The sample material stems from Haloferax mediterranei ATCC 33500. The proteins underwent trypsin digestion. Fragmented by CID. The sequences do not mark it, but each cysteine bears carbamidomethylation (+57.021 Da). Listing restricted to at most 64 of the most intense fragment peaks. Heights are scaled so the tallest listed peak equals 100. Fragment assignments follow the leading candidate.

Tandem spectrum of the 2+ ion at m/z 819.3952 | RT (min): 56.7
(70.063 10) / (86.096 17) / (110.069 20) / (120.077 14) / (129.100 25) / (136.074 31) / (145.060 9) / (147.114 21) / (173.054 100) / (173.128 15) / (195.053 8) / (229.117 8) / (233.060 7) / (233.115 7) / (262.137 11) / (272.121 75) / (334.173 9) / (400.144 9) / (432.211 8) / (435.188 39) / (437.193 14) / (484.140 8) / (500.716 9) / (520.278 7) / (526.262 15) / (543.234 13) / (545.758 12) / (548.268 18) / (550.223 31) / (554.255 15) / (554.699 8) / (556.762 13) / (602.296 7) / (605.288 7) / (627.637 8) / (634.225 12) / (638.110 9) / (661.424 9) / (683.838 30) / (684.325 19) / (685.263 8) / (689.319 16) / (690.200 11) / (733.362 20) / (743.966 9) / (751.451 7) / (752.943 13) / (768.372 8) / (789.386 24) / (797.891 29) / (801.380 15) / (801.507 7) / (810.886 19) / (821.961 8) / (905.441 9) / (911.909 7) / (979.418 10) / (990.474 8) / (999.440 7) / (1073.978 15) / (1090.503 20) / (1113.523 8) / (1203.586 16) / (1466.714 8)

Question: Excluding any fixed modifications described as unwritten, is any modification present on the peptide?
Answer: Yes, it carries carbamylation on the N-terminus.

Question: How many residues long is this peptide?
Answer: It contains 13 residues.

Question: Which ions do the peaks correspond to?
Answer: {"y1 +K": 147.114, "y2 +D": 262.137, "y6": 768.372, "y7 +H": 905.441, "y9 +GQ": 1090.503, "y9(2+)": 545.758, "y10 +I": 1203.586, "y10(2+)": 602.296, "y11(2+) +Y": 683.838, "b1 +(+43.01)-E": 173.054, "b2 +V": 272.121, "b3 +Y": 435.188, "b4 +I": 548.268, "b5 +G": 605.288, "b6 +Q": 733.362, "b8 +HE": 999.440, "b9(2+) +L": 556.762, "y1-18": 129.100, "a1": 145.060, "precursor-17(2+)": 810.886, "int. YIG": 334.173, "imm(L/I)": 86.096, "imm(H)": 110.069, "imm(Y)": 136.074}

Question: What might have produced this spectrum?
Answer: (+43.01)-EVYIGQHELYTDK
Reliability: very likely, 90%

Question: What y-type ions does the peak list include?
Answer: y1, y2, y6, y7, y9, y10 and y11.